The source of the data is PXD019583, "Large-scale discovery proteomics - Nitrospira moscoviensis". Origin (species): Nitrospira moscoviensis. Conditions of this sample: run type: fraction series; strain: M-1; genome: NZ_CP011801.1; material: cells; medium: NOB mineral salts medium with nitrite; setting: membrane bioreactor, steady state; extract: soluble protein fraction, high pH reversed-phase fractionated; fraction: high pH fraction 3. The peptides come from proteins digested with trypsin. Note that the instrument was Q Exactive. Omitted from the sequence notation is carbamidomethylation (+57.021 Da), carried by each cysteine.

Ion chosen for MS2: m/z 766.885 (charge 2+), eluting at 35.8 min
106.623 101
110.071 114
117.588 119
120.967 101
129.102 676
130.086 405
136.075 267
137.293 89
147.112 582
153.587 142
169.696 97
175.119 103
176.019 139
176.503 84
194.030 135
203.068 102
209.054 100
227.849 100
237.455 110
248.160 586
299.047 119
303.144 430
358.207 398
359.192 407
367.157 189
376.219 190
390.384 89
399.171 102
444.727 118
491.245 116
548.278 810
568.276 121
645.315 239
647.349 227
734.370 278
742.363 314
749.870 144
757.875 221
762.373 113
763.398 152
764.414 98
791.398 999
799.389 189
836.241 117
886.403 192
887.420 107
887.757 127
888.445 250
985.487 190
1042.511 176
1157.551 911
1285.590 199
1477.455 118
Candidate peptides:
  YRLDVSGPPGDQTK (confident)
Mods: none
Chemical formula: C66H105N19O23
Calculated mass: 1531.7631 Da
Explained intensity: 77%
Bonds covered: 9 of 13
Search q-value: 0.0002
Protein match: Outer membrane lipoprotein-sorting protein (NITMOv2_1466, A0A0K2GAB4)
Residues: 183-196
Stretches of unproven order: Y1-D4, P9-G10
Interpreted peaks: 129.102 -> y1-H2O, 130.086 -> y1-NH3, 136.075 -> imm. Y, 147.112 -> y1, 248.160 -> y2, 303.144 -> b2-NH3, 358.207 -> y3-H2O, 359.192 -> y3-NH3, 367.157 -> internal PPGD, 376.219 -> y3, 444.727 -> b8++, 491.245 -> y4, 548.278 -> b4, 645.315 -> y6, 647.349 -> b5, 734.370 -> b6, 742.363 -> y7, 757.875 -> prec-H2O++, 763.398 -> a7, 791.398 -> b7, 799.389 -> y8, 886.403 -> y9, 888.445 -> b8, 985.487 -> y10, 1042.511 -> b10, 1157.551 -> b11, 1285.590 -> b12